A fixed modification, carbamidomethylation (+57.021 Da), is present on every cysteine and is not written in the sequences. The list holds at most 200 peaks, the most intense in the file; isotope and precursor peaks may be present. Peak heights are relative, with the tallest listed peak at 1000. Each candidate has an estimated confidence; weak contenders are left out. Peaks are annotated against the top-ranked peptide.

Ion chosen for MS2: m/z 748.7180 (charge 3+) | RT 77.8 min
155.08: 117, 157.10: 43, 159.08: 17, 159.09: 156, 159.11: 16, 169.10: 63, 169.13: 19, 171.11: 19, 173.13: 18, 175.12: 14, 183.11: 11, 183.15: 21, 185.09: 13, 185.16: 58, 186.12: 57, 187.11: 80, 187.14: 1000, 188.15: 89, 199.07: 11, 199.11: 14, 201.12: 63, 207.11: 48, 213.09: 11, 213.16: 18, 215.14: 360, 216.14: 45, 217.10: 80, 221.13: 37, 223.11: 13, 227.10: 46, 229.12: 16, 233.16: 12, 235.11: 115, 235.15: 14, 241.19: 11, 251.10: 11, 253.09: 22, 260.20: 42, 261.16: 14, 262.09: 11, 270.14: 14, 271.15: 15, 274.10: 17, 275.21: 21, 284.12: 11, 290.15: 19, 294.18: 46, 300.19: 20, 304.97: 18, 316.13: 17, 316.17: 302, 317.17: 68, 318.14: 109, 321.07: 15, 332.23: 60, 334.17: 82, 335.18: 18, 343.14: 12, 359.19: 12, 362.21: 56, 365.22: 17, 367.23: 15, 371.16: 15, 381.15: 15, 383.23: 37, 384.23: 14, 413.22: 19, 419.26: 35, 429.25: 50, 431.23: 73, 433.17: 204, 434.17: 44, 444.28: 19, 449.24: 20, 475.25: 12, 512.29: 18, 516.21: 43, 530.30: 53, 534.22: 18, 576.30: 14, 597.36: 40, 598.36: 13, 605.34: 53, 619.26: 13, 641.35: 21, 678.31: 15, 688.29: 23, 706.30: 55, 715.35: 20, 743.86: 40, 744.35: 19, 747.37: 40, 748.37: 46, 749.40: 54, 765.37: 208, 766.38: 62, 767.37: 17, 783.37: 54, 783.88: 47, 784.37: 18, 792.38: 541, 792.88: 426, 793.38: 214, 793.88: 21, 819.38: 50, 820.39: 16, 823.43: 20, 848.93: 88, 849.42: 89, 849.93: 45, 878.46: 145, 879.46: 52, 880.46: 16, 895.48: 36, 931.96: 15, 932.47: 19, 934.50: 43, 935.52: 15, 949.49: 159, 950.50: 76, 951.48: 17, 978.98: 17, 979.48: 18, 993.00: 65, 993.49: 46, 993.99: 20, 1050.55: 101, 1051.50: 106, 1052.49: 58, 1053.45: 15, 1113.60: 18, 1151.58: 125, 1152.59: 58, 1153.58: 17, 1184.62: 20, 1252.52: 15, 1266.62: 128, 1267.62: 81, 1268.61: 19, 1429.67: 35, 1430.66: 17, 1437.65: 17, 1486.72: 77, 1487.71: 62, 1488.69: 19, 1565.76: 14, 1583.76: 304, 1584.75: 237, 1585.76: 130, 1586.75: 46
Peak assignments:
* 275.21 = y2 +KK
* 332.23 = y3 +G
* 605.34 = y5 +CL
* 765.37 = y6 +C
* 878.46 = y7 +I
* 949.49 = y8 +A
* 475.25 = y8²⁺
* 1050.55 = y9 +T
* 1151.58 = y10 +T
* 576.30 = y10²⁺
* 1266.62 = y11 +D
* 1429.67 = y12 +Y
* 715.35 = y12²⁺
* 743.86 = y13²⁺ +G
* 1583.76 = y14 +P
* 792.38 = y14²⁺
* 848.93 = y15²⁺ +I
* 215.14 = b2 +TL
* 362.21 = b3 +F
* 449.24 = b4 +S
* 932.47 = y8-NH3
* 1565.76 = y14-H2O
* 783.37 = y14-H2O²⁺
* 431.23 = b4-H2O
* 530.30 = b5-H2O
* 187.14 = a2
* 155.08 = internal PG
* 171.11 = internal LG
* 185.16 = internal VI-CO
* 186.12 = internal GK
* 207.11 = internal FS-CO
* 213.16 = internal VI
* 217.10 = internal FS-H2O
* 233.16 = internal LF-CO
* 235.11 = internal FS
* 261.16 = internal LF
* 300.19 = internal SVI
* 316.17 = internal FSV-H2O
* 318.14 = internal PGY
* 321.07 = internal CC
* 334.17 = internal FSV
* 367.23 = internal VIPG
* 433.17 = internal PGYD
* 534.22 = internal PGYDT
* 188.15 = a2 isotope
* 216.14 = b2 isotope
* 317.17 = internal FSV-H2O isotope
* 335.18 = internal FSV isotope
* 744.35 = y13²⁺ isotope
* 766.38 = y6 isotope
* 767.37 = y6 2nd isotope
* 783.88 = y14-H2O²⁺ isotope
* 792.88 = y14²⁺ isotope
* 793.38 = y14²⁺ 2nd isotope
* 793.88 = y14²⁺ 3rd isotope
* 849.42 = y15²⁺ isotope
* 849.93 = y15²⁺ 2nd isotope
* 879.46 = y7 isotope
* 950.50 = y8 isotope
* 1152.59 = y10 isotope
* 1267.62 = y11 isotope
* 1268.61 = y11 2nd isotope
* 1584.75 = y14 isotope
* 1585.76 = y14 2nd isotope
Assignment: TLFSVIPGYDTTAICCLGKK - 99%
Modified residues: only the fixed ones
Molecular formula: C100H162N24O30S2
Calculated mass: 2243.1330 Da
Precursor mass error: -0.4 ppm
Intensity explained: 73%
Cleavages seen: 16 of 19
Taxon: Dreissena polymorpha

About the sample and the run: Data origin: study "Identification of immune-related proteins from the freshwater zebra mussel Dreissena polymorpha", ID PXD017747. organism=Dreissena polymorpha. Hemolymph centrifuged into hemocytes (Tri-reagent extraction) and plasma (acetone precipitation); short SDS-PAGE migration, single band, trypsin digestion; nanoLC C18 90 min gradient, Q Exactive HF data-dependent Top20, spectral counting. Digestion protease: trypsin. The data come from Q Exactive HF.